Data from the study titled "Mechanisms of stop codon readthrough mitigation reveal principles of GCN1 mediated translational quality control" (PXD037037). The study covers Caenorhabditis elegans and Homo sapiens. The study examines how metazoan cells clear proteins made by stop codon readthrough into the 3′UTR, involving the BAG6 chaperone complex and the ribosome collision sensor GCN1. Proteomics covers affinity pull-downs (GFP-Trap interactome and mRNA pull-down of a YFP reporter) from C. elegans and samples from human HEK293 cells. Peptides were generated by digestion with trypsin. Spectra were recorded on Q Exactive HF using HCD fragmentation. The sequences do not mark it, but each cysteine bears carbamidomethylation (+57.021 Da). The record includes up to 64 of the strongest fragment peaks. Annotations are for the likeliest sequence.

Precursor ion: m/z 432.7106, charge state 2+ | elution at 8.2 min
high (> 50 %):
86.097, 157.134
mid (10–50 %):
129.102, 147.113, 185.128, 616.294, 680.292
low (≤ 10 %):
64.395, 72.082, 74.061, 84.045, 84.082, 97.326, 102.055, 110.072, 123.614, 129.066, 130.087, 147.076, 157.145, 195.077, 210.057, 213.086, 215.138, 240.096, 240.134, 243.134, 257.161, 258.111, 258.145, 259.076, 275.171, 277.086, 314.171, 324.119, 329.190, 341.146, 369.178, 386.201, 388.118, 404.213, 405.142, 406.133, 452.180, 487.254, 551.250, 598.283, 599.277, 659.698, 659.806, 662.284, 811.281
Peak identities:
147.113	y1
275.171	y2
404.213	y3
551.250	y4
680.292	y5
185.128	b2
314.171	b3
129.102	y1-18
130.087	y1-17
257.161	y2-18
258.145	y2-17
386.201	y3-18
487.254	y4-64
616.294	y5-64
662.284	y5-18
157.134	a2
215.138	internal IE-28
240.096	internal EQ-18
243.134	internal IE
258.111	internal EQ
259.076	internal EM(+15.99)-18
277.086	internal EM(+15.99)
405.142	internal M(+15.99)EQ
84.045	Imm-E-18
84.082	Imm-K-17
86.097	Imm-L/I
102.055	Imm-E
Match: AIEM(+15.99)EQK
Confidence: confident
Lower-ranked matches: none
Molecular formula: C35H61N9O14S | Calculated mass: 863.4059 Da | Intensity explained: 86% | Backbone bonds with an ion: 5 of 6 | Precursor neutral mass: 863.407 Da